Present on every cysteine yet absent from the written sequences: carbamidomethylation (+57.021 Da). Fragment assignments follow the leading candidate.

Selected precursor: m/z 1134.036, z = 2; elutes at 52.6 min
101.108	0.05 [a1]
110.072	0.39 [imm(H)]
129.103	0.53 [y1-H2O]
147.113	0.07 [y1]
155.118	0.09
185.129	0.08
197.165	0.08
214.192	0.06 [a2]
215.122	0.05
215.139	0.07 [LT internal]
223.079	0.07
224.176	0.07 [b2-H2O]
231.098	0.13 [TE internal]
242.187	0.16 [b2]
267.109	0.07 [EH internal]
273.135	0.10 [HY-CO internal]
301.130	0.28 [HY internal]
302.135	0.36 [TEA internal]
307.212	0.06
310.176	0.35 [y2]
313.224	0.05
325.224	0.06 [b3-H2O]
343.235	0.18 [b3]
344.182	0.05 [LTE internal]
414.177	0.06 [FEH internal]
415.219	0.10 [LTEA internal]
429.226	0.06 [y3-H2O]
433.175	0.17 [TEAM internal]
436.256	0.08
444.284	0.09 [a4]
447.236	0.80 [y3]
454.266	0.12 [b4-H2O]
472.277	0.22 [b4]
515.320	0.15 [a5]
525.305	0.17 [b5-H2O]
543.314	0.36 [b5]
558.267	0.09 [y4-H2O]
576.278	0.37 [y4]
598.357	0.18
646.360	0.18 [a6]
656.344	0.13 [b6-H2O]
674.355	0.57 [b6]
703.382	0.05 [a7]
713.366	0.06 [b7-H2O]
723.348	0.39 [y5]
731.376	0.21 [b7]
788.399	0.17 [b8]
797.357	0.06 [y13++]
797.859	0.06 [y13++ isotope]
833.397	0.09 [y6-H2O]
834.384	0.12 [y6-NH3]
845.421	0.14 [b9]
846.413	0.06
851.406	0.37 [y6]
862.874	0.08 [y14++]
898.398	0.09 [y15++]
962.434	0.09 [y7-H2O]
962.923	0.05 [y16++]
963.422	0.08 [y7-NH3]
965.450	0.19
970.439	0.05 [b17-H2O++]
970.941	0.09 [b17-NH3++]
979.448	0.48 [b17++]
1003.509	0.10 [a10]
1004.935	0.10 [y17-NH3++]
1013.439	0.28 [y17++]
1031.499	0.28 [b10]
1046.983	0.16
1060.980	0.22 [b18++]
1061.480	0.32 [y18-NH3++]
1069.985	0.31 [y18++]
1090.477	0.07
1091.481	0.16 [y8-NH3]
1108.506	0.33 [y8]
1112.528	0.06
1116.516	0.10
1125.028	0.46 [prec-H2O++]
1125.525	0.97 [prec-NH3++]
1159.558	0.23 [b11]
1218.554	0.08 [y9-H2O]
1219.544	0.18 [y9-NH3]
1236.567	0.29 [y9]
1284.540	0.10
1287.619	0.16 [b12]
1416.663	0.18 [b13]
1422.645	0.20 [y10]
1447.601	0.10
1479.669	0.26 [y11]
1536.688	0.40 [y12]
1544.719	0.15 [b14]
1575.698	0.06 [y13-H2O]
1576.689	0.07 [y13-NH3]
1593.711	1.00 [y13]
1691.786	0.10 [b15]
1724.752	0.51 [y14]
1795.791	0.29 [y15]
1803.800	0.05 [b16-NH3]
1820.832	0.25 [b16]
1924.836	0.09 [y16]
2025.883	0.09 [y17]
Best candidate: KLTEAMGGGWQQEQFEHYK
How sure: confident
Modified residues: none | Molecular formula: C101H147N27O31S | Theoretical neutral mass: 2266.0477 Da | Matched intensity: 92% | Protein's organism: Homo sapiens | Neutral mass: 2266.057 Da

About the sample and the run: Derived from Homo sapiens. Sample conditions: material: bladder tissue; method: LC-MS/MS, Q Exactive HF. Digestion enzyme: trypsin. Note that fragmentation was by HCD.